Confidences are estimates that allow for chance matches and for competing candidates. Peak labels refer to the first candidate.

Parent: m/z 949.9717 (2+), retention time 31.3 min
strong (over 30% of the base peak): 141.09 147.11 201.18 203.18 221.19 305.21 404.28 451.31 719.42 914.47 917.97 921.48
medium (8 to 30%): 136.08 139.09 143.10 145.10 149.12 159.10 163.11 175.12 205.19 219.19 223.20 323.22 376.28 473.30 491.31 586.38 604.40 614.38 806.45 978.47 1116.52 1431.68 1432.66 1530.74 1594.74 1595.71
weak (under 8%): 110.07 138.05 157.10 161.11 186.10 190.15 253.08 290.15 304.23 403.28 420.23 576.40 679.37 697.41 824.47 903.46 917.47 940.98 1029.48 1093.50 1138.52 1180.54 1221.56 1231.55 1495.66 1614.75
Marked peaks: 451.31 [y1], 614.38 [y2], 978.47 [y5], 1093.50 [y6], 1180.54 [y7], 1495.66 [y10], 404.28 [b1], 491.31 [b2], 604.40 [b3], 719.42 [b4], 806.45 [b5], 921.48 [b6], 1138.52 [b8], 697.41 [y3-CH4SO], 914.47 [y5-CH4SO], 1116.52 [y7-CH4SO], 1231.55 [y8-CH4SO], 473.30 [b2-H2O], 586.38 [b3-H2O], 903.46 [b6-H2O], 1221.56 [b9-CH4SO], 376.28 [a1], 576.40 [a3], 917.97 [parent-CH4SO²⁺], 940.98 [parent-H2O²⁺], 136.08 [imm(Y)]
Top candidate: [iTRAQ8plex]-VSLDSN[Deamidated]GC[Carbamidomethyl]M[Oxidation]YK[iTRAQ8plex]
Posterior probability: 99%
Monoisotopic mass: 1897.9375 Da
Backbone bonds with an ion: 9 of 10
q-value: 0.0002

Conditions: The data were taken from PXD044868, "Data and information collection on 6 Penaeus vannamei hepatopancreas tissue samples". The sample was prepared from Penaeus vannamei. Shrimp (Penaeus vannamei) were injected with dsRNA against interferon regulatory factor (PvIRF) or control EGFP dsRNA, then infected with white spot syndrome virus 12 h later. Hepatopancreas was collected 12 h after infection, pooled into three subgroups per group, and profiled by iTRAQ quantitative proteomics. Digest: trypsin. The spectra were recorded on Q Exactive HF.